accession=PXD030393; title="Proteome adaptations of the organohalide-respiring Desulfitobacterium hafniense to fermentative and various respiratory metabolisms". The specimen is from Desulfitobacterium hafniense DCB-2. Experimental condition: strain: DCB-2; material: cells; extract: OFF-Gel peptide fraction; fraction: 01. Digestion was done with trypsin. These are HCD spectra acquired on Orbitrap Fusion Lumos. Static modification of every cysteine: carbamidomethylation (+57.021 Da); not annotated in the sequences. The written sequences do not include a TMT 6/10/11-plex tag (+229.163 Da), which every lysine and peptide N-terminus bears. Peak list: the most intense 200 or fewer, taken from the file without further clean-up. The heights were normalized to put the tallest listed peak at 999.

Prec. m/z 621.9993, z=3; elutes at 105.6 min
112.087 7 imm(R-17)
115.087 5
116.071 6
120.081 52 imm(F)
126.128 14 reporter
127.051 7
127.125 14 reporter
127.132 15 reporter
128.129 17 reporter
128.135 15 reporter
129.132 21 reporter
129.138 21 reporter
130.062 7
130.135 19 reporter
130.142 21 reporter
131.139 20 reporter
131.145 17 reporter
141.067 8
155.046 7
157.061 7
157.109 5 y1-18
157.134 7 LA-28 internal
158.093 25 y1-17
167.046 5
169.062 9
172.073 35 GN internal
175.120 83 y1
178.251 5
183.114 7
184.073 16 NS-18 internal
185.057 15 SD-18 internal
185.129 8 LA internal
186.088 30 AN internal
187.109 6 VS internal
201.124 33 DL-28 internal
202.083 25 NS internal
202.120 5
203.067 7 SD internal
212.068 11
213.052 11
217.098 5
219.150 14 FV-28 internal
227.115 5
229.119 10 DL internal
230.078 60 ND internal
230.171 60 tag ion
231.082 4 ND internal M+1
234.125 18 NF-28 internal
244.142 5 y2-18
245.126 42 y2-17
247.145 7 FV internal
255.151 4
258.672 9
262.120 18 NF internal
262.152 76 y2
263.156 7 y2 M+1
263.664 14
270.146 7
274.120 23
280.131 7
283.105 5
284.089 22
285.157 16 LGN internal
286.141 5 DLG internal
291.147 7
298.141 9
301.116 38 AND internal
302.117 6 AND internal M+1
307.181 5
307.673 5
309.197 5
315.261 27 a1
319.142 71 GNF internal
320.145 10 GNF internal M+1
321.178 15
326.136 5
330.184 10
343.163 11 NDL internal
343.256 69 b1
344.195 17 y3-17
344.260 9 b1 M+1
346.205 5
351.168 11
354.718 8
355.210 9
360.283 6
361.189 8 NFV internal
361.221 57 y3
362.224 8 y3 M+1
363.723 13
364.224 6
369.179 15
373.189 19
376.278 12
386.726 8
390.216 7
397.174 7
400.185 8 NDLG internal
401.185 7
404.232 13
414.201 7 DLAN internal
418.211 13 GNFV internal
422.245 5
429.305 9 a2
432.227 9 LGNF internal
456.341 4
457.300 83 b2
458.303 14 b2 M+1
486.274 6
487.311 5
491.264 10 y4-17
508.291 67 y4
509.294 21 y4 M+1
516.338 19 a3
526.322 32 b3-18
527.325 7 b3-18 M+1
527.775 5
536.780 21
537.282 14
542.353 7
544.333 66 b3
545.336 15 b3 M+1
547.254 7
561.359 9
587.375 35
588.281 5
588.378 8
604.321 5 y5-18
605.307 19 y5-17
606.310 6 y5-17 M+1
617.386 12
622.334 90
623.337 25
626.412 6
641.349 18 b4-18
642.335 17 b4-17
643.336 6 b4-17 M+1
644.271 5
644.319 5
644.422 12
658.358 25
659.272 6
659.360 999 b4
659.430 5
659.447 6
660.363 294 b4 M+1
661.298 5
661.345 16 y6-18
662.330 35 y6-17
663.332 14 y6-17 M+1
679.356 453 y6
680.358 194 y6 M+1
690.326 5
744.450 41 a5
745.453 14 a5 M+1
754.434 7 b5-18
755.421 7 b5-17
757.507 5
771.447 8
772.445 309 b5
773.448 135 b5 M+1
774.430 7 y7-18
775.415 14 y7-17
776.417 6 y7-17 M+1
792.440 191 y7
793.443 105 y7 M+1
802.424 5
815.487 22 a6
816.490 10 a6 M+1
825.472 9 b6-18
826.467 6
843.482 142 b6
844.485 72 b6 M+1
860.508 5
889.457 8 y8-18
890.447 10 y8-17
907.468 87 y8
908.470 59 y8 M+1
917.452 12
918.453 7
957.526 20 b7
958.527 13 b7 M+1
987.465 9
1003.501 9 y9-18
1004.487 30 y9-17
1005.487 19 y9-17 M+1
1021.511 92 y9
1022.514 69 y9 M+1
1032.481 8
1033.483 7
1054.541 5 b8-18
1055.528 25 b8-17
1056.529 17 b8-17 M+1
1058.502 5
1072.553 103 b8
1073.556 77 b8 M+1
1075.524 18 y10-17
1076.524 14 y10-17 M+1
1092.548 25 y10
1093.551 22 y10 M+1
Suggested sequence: LNSDLANDLGNFVSR (prob. 99%)
Calculated monoisotopic mass: 1862.9689 Da | Mass error: +3.8 ppm | Cleavages seen: 13 of 14 | Protein: Methionine--tRNA ligase (metG, B8FY31) | Location: 343-357 | Precursor neutral mass: 1862.976 Da | Residues whose order the peaks leave open: G10-N11